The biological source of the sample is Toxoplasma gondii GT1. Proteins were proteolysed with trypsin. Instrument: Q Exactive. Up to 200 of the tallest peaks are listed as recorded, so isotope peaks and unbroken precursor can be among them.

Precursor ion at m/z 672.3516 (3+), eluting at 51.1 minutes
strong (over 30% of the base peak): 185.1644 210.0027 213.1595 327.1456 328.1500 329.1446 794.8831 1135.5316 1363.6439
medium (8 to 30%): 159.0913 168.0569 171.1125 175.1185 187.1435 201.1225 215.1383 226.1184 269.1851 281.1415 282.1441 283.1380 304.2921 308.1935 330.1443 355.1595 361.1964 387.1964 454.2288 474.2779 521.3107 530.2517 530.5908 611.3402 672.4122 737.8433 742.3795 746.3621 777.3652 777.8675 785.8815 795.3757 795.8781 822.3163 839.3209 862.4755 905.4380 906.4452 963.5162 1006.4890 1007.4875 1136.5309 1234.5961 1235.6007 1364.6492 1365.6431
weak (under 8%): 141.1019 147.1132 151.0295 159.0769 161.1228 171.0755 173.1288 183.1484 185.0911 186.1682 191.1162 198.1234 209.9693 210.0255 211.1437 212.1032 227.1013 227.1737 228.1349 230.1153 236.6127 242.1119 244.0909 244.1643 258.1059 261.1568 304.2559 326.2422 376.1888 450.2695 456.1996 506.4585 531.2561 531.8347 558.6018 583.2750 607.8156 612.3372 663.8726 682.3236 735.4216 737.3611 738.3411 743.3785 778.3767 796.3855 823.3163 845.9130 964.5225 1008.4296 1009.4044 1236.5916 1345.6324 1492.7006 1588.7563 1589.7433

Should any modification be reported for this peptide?
No, there is none to report.

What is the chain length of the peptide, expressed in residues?
Number of residues: 16.

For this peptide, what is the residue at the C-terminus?
It is arginine (R).

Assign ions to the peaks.
- y1 +R, 175.1185
- y2 +W, 361.1964
- y3 +L, 474.2779
- y4 +H, 611.3402
- y5 +M, 742.3795
- y6 +Y, 905.4380
- y7 +T, 1006.4890
- y8 +E, 1135.5316
- y9 +V, 1234.5961
- y10 +E, 1363.6439
- y10^2, 682.3236
- y11^2 +Q, 746.3621
- y12 +P, 1588.7563
- y12^2, 794.8831
- b2 +LV, 213.1595
- b3 +L, 326.2422
- y10-18, 1345.6324
- y11-17^2, 737.8433
- y12-18^2, 785.8815
- a2, 185.1644
- internal LT-28, 187.1435
- internal PQ-28, 198.1234
- internal LT, 215.1383
- internal PQ, 226.1184
- internal QE, 258.1059
- internal PQE, 355.1595
- internal PQEV, 454.2288
- Imm-W, 159.0913
- a2 iso1, 186.1682
- y11-17^2 iso1, 738.3411
- y5 iso1, 743.3785
- y6 iso1, 906.4452
- y7 iso1, 1007.4875
- y8 iso1, 1136.5309
- y9 iso1, 1235.6007
- y10 iso1, 1364.6492
- y10 iso2, 1365.6431

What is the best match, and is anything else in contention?
LVLTPQEVETYMHLWR
Confidence in the match: 0.99
Alternatives: none in contention

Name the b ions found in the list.
b2 and b3.

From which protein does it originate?
EF hand domain-containing protein (TGGT1_227800, S7UXC8), residues 152 to 167.